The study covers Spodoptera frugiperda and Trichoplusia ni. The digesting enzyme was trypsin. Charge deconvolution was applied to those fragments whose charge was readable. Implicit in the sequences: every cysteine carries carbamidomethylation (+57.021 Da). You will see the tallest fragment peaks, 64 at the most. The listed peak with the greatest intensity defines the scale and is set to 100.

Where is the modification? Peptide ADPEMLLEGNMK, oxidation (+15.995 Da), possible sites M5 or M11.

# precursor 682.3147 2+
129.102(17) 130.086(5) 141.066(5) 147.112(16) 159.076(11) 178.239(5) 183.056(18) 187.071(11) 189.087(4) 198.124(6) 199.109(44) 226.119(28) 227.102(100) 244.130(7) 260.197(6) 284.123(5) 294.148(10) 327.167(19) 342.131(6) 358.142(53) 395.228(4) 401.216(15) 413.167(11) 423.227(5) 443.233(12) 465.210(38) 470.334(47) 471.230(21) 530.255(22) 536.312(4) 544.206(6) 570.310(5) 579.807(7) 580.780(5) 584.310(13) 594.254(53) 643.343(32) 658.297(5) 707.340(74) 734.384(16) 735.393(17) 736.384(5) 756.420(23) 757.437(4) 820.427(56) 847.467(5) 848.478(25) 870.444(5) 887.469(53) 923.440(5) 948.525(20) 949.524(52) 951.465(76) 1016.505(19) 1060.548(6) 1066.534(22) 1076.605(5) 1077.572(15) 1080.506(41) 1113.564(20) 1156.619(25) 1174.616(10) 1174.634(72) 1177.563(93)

site: M11 | peptide: ADPEMLLEGNM[Oxidation]K. The ion evidence from y5 at 594.254, y6 at 707.340 and y7 at 820.427 matches a modified M11 and not a modification on M5.

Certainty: near certain, 99%
Peak identities:
129.10 → y1-H2O
130.09 → y1-NH3
147.11 → y1
159.08 → a2
187.07 → b2
284.12 → b3
294.15 → y2
342.13 → int. DPE
358.14 → int. PEM
401.22 → y4-CH4SO
413.17 → b4
465.21 → y4
471.23 → int. PEML
530.26 → y5-CH4SO
544.21 → b5
584.31 → int. PEMLL
594.25 → y5
643.34 → y6-CH4SO
707.34 → y6
756.42 → y7-CH4SO
820.43 → y7
887.47 → y8-CH4SO
951.47 → y8
1016.51 → y9-CH4SO
1080.51 → y9
1113.56 → y10-CH4SO
1177.56 → y10